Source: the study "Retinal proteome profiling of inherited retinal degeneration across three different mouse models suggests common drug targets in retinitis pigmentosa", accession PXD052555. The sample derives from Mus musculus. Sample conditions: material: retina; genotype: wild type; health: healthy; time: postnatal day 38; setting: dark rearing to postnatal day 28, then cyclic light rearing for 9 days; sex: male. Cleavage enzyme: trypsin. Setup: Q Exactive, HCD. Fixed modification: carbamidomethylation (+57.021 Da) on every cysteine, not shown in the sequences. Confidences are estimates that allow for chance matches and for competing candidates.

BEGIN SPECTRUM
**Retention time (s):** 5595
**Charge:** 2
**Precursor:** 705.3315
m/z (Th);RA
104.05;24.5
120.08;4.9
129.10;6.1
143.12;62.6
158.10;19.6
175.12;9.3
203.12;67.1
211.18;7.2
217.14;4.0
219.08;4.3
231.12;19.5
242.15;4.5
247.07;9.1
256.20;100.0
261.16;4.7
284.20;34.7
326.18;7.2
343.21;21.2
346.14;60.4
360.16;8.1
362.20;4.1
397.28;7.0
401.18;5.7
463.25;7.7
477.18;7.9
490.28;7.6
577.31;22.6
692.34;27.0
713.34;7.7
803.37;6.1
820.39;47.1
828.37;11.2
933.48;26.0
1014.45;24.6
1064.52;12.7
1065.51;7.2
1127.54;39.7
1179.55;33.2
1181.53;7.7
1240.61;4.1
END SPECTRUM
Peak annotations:
m/z 175.12: y1
m/z 343.21: y3
m/z 490.28: y4
m/z 577.31: y5
m/z 692.34: y6
m/z 820.39: y7
m/z 933.48: y8
m/z 1064.52: y9
m/z 1179.55: y10
m/z 231.12: b2
m/z 346.14: b3
m/z 477.18: b4
m/z 326.18: y3-NH3
m/z 803.37: y7-NH3
m/z 203.12: a2
m/z 219.08: internal DM-CO
m/z 242.15: internal LQ
m/z 247.07: internal DM
m/z 360.16: internal DML
m/z 104.05: immonium M
m/z 120.08: immonium F
Ranked matches:
- MVDMLQDSFPAR: 99%
Modified residues: none
Molecular formula: C60H96N16O19S2
Mass error: +0.4 ppm
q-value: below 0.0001
Taxon: Mus musculus
Stretches of unproven order: M1-V2, P10-A11